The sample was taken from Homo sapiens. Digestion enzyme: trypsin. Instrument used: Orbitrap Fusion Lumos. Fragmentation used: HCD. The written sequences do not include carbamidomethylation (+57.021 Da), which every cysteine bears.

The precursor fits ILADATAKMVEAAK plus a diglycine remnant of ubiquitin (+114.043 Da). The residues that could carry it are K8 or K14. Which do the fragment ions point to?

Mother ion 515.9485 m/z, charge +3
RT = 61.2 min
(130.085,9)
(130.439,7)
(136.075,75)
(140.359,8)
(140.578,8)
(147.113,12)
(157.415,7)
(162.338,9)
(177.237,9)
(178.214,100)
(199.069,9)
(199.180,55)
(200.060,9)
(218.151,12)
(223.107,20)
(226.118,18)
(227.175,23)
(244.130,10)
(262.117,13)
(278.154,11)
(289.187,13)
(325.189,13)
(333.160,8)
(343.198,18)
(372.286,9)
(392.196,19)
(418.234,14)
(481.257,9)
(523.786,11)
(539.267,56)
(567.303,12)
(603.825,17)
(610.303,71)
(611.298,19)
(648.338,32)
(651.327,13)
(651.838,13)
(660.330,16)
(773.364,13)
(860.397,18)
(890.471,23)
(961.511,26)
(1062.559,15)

K8 is the site: ILADATAK[GG]MVEAAK. Localization to K8 is in line with y3 at 289.187, y4 at 418.234 and y6 at 648.338; localization to K14 is not.

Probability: 0.99
Fragment matches: 130.085 y1-NH3, 147.113 y1, 199.180 a2, 218.151 y2, 226.118 int(ATA-H2O), 227.175 b2, 244.130 int(ATA), 289.187 y3, 418.234 y4, 481.257 y8++, 567.303 y10++, 648.338 y6, 651.327 y12-H2O++, 660.330 y12++, 890.471 y7, 961.511 y8, 1062.559 y9